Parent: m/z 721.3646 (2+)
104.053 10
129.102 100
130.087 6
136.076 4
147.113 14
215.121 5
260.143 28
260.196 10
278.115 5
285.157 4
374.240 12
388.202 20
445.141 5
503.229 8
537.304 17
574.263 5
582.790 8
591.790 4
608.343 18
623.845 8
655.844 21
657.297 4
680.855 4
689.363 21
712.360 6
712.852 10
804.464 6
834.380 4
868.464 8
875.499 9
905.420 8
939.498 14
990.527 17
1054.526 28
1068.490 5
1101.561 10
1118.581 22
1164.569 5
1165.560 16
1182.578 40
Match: MKQDAM(+15.99)LAYNLK, very high
PTMs: oxidation on M6
Share of listed intensity explained: 94%
Bonds covered: 10 of 11
From protein: Large ribosomal subunit protein uL11 (rpl11, P62445)
Location: 109-120
Organism: Methanococcus maripaludis
Explained peaks:
104.053 10 imm(M)
129.102 100 y1-H2O
130.087 6 y1-NH3
136.076 4 imm(Y)
147.113 14 y1
215.121 5 unassigned
260.143 28 b2
260.196 10 y2
278.115 5 int. YN
285.157 4 unassigned
374.240 12 y3
388.202 20 b3
445.141 5 unassigned
503.229 8 b4
537.304 17 y4
574.263 5 b5
582.790 8 y10-H2O 2+
591.790 4 y10 2+
608.343 18 y5
623.845 8 y11-CH4SO 2+
655.844 21 y11 2+
657.297 4 unassigned
680.855 4 unassigned
689.363 21 precursor-CH4SO 2+
712.360 6 precursor-H2O 2+
712.852 10 precursor-NH3 2+
804.464 6 y7-CH4SO
834.380 4 b7
868.464 8 y7
875.499 9 y8-CH4SO
905.420 8 b8
939.498 14 y8
990.527 17 y9-CH4SO
1054.526 28 y9
1068.490 5 b9
1101.561 10 unassigned
1118.581 22 y10-CH4SO
1164.569 5 y10-H2O
1165.560 16 y10-NH3
1182.578 40 y10

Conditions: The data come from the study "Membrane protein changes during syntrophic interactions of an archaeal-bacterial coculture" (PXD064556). Organisms in this study: Nitratidesulfovibrio vulgaris str. Hildenborough and Methanococcus maripaludis S2. The sample: treatment: monoculture; material: whole cells; medium: CCMA medium, anaerobic, 37 °C; time: stationary phase. The sample was digested using trypsin. Tandem mass spectra were obtained on Orbitrap Exploris 480 by means of HCD fragmentation.